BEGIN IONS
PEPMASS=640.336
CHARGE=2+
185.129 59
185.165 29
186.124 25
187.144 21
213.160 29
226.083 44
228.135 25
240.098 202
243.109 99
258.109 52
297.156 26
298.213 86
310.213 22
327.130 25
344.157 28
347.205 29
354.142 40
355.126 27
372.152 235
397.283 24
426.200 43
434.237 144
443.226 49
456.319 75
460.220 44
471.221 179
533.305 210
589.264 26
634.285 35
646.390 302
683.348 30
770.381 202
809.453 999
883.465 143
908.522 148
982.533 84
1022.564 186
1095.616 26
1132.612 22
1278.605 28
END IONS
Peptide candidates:
1. [+42.0106]-SQNVYIVSTAR (99%)
Modifications: acetylation on the N-terminus | Chemical formula: C55H90N16O19 | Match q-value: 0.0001 | Source protein: Acetyl-CoA acetyltransferase (ERG10, P41338) | Residues: 2-12 | Organism: Saccharomyces cerevisiae | Observed mass: 1278.657 Da | Order not fixed by the main ion series: S1-Q2, T9-R11
Identified fragments:
185.165  int. IV-CO
213.160  int. IV
240.098  b2-H2O
243.109  int. QN
258.109  b2
344.157  a3
347.205  y3
354.142  b3-H2O
355.126  b3-NH3
372.152  b3
434.237  y4
443.226  a4
471.221  b4
533.305  y5
634.285  b5
646.390  y6
809.453  y7
908.522  y8
1022.564  y9
1132.612  y10-H2O

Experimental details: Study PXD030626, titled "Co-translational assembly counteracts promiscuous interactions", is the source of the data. The sample was prepared from Saccharomyces cerevisiae. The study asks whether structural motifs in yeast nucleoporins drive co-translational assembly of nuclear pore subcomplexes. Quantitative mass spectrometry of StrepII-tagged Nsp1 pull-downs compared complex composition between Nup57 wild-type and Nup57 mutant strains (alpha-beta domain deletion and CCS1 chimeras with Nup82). Experimental condition: material: affinity pull-down eluate. The proteins were cleaved with trypsin. Instrument for these spectra: Orbitrap Fusion Lumos. Fragment peaks have been charge-reduced to 1+ wherever their charge could be determined.